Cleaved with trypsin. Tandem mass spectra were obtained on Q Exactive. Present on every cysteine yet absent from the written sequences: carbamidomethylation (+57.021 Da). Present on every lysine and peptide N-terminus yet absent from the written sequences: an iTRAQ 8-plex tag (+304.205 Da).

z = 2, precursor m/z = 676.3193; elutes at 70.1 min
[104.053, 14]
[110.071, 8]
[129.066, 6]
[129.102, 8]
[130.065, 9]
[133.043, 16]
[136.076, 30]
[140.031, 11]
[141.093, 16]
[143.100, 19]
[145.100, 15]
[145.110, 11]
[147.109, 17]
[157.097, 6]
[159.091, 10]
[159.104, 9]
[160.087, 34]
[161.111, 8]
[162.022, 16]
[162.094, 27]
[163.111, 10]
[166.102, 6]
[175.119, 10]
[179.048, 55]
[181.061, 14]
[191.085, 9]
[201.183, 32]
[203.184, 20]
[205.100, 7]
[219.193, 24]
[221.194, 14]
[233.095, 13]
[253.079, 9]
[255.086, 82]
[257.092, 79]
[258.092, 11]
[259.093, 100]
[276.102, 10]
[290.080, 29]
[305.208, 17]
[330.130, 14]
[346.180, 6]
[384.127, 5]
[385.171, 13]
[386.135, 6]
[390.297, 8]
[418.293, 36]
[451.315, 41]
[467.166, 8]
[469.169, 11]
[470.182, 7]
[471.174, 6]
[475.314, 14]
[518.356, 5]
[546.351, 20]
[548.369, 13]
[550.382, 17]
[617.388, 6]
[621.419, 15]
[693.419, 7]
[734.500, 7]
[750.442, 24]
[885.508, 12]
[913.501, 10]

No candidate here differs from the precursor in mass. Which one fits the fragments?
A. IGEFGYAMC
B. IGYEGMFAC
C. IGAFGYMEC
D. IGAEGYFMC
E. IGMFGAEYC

Best fit: C

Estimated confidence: confident
Fragment ions: 104.053 (immonium M), 133.043 (immonium C(cam)), 136.076 (immonium Y), 179.048 (y(1)), 290.080 (y(2)-H2O), 305.208 (whole tag), 390.297 (a(1)), 418.293 (b(1)), 475.314 (b(2)), 518.356 (a(3)), 546.351 (b(3)), 693.419 (b(4)), 750.442 (b(5)), 885.508 (a(6)), 913.501 (b(6))